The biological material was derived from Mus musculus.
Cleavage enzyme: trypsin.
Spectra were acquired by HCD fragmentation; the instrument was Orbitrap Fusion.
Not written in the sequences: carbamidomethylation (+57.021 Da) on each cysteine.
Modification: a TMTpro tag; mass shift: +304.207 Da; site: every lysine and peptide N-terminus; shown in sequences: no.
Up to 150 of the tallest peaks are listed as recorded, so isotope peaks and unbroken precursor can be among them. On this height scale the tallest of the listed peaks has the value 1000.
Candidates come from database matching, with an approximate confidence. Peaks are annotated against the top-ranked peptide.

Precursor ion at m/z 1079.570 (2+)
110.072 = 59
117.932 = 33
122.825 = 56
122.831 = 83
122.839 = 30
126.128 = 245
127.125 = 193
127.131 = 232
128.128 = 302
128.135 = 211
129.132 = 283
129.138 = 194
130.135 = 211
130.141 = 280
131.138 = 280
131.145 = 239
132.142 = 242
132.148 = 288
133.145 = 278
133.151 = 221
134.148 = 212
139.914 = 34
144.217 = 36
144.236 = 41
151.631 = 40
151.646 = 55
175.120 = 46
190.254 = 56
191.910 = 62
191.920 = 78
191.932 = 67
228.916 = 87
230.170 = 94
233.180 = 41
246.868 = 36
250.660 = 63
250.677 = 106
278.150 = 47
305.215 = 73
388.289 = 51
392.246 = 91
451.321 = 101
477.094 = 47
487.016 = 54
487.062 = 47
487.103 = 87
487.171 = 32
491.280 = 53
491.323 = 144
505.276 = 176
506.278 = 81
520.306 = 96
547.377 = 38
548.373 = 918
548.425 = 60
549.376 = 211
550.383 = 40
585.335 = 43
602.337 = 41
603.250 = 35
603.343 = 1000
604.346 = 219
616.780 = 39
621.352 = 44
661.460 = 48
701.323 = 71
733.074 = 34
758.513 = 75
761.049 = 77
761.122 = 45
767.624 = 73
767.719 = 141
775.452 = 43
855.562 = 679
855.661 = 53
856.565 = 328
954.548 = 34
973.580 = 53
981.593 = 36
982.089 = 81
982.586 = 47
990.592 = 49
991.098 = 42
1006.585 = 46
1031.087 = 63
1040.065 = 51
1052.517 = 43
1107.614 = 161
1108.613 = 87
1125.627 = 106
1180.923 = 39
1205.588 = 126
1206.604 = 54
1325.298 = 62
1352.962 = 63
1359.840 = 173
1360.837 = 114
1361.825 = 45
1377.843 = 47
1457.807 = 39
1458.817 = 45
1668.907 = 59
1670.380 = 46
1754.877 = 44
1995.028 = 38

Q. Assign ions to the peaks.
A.
mz,ion
451.321,y1 +K
548.373,y2 +P
661.460,y3 +I
758.513,y4 +P
855.562,y5 +P
1107.614,y7 +AT[Phospho]
1457.807,y11
392.246,b1 +S
520.306,b2 +Q
701.323,b3 +T[Phospho]
1359.840,y11-H3PO4
1668.907,y13-H3PO4
603.343,b3-H3PO4
1205.588,b9-H3PO4
603.250,int. PPGVAT[Phospho]
305.215,intact tag
126.128,reporter ion
127.125,reporter ion
127.131,reporter ion
128.128,reporter ion
128.135,reporter ion
129.132,reporter ion
129.138,reporter ion
130.135,reporter ion
130.141,reporter ion
131.138,reporter ion
131.145,reporter ion
132.142,reporter ion
132.148,reporter ion
133.145,reporter ion
133.151,reporter ion
134.148,reporter ion
549.376,y2 M+1
550.383,y2 M+2
604.346,b3-H3PO4 M+1
856.565,y5 M+1
1108.613,y7 M+1
1360.837,y11-H3PO4 M+1
1458.817,y11 M+1

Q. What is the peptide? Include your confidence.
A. SQT[Phospho]PPGVAT[Phospho]PPIPK (confident)

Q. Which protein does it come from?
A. Mediator of RNA polymerase II transcription subunit 1 (Med1, Q925J9), residues 1049 to 1062.

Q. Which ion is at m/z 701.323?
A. The ion b3 accounts for m/z 701.323: the first 3 residues (SQT), charge 1+.